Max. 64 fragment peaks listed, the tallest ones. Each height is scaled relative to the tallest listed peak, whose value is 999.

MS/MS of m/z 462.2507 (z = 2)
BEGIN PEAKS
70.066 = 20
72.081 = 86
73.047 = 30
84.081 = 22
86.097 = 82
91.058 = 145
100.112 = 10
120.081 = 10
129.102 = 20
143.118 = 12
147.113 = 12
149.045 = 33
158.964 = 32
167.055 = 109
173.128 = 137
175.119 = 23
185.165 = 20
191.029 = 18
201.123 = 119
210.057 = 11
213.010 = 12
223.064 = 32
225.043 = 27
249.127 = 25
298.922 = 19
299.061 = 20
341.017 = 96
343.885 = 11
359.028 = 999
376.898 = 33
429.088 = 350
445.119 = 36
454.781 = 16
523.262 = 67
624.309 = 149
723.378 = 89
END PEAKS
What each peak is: 175.119 y1, 523.262 y5, 624.309 y6, 723.378 y7, 201.123 b2, 173.128 a2, 72.081 immonium V, 86.097 immonium L/I, 120.081 immonium F
Candidates, best first: {"SLVTGGFSR": "99%"}
Modified residues: none; Chemical formula: C40H66N12O13; Cleavages seen: 4 of 8; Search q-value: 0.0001; Taxon: Nitrososphaera viennensis; Observed mass: 922.487 Da; Residues whose order the peaks leave open: S1-L2, G5-S8

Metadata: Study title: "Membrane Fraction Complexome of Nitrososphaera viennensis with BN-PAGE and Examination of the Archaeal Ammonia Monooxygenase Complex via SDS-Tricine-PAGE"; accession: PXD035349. Species sampled: Nitrososphaera viennensis EN76. Experimental condition: strain: EN76; material: membrane fraction; medium: freshwater medium with ammonium chloride and pyruvate; setting: continuous bioreactor culture; extract: n-dodecyl-beta-D-maltoside solubilised membrane proteins, gel bands. Digestion was done with trypsin. Acquisition was done on Q Exactive HF. Where isotope peaks gave a fragment's charge, it was converted to its singly charged m/z.